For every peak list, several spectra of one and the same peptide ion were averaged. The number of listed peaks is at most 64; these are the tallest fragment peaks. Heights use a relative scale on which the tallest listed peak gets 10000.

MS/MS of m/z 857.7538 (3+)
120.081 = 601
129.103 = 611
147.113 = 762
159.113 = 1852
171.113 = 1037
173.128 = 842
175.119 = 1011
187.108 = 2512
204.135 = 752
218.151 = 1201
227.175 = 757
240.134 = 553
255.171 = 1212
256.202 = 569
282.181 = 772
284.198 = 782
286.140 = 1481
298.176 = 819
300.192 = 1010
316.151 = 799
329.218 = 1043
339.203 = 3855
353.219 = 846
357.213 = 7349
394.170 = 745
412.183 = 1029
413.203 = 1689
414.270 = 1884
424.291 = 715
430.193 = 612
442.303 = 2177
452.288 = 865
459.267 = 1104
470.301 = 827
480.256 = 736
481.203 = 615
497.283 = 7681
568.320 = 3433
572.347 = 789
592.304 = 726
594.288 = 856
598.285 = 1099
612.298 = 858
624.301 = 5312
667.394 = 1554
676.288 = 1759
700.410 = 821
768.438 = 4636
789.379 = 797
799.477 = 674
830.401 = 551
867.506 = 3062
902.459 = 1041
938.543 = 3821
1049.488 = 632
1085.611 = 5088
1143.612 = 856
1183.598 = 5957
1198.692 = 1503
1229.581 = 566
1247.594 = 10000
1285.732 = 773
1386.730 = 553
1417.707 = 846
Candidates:
1. [+27.9949]-GEVVNAAC[+57.0215]AVDAGSVDQTVQLGQVR 85%
2. GEVVNAAC[+57.0215]AVDAGS[+27.9949]VDQTVQLGQVR 5%
Positional isomers that this scan does not fully resolve.
Mods: formylation on the N-terminus and carbamidomethylation on C8
Matched intensity: 9%
Bonds covered: 9 of 24
From protein: Type-1 fimbrial protein, A chain (fimA, P04128)
Location: 37-61
Order taken from the database: G1-V4, N5-A6, A7-A12, G13-V15, D16-T18, G22-V24
Peak assignments (top candidate): 175.119 y1; 459.267 y4; 572.347 y5; 700.410 y6; 799.477 y7; 1143.612 y10; 1386.730 y13; 413.203 b4; 598.285 b6; 286.140 a3

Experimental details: The sample analysed here came from Escherichia coli. Which fragmentation method? HCD.